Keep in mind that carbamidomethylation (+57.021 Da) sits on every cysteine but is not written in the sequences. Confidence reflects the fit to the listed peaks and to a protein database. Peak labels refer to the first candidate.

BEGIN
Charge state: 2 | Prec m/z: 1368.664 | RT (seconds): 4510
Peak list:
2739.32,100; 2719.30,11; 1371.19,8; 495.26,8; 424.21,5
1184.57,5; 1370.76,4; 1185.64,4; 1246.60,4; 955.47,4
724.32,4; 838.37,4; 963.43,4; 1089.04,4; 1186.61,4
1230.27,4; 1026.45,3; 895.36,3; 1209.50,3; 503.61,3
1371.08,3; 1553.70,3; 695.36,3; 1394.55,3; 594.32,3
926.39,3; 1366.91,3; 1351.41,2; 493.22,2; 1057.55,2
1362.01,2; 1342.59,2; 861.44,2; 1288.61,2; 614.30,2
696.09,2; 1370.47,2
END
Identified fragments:
- 424.21: y3
- 495.26: y4
- 594.32: y5
- 695.36: y6
- 724.32: b7
- 838.37: b8
- 955.47: y8
- 1026.45: b10
- 1184.57: y10
- 1209.50: b12-NH3
What it could be: {"LDFGGAYNSTAENVLQTPYTVANYK": "90%"}
Theoretical neutral mass: 2735.3079 Da
Organism: Flavobacterium johnsoniae
Measured neutral mass: 2735.313 Da
Order taken from the database: L1-Y7, S9-T10, A11-L15, Q16-T17, P18-Y19, N23-K25

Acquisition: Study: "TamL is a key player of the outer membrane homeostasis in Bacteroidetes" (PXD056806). Organism: Flavobacterium johnsoniae. Sample conditions: medium: CYE medium. The sample was digested using trypsin. These spectra were measured on timsTOF Pro.